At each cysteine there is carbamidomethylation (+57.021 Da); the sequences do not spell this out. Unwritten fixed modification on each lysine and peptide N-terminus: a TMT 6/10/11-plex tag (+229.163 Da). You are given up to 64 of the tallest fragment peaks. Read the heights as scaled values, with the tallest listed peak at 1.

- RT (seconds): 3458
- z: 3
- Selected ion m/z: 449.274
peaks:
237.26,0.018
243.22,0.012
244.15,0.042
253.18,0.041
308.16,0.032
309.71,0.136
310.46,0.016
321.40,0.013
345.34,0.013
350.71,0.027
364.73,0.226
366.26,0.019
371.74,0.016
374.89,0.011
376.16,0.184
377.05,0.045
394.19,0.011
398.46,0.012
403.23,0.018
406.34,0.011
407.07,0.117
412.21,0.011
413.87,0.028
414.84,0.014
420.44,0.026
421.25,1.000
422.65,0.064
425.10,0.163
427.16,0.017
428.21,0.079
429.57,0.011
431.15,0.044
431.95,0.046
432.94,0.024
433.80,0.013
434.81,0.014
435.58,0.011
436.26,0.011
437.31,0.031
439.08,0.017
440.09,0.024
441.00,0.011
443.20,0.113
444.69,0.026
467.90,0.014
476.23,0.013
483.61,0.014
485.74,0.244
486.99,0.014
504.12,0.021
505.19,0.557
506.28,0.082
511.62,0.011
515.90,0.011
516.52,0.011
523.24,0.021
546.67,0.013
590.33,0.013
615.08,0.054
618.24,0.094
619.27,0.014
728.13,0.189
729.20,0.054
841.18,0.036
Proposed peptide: EQQILEK (low, 40%); else QQELIEK (very low, 10%); else QQEILEK (very low, 10%); else QQELLEK (very low, 10%); else something else (very low, 30%)
Measured neutral mass: 1344.800 Da
Fragment ions (best match): y2^2 at 253.18 | y3^2 at 309.71 | b4^2 at 364.73 | y1 at 376.16 | y1 iso1 at 377.05 | b5^2 at 421.25 | p-H2O^3 at 443.20 | y2 at 505.19 | y2 iso1 at 506.28 | b3 at 615.08 | y3 at 618.24 | y3 iso1 at 619.27 | b4 at 728.13 | b4 iso1 at 729.20 | b5 at 841.18

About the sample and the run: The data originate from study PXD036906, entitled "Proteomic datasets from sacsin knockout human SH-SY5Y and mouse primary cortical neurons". The sample derives from Mus musculus. Digestion enzyme: trypsin. Acquired with CID fragmentation. Fragment m/z values are accurate only to about 0.5.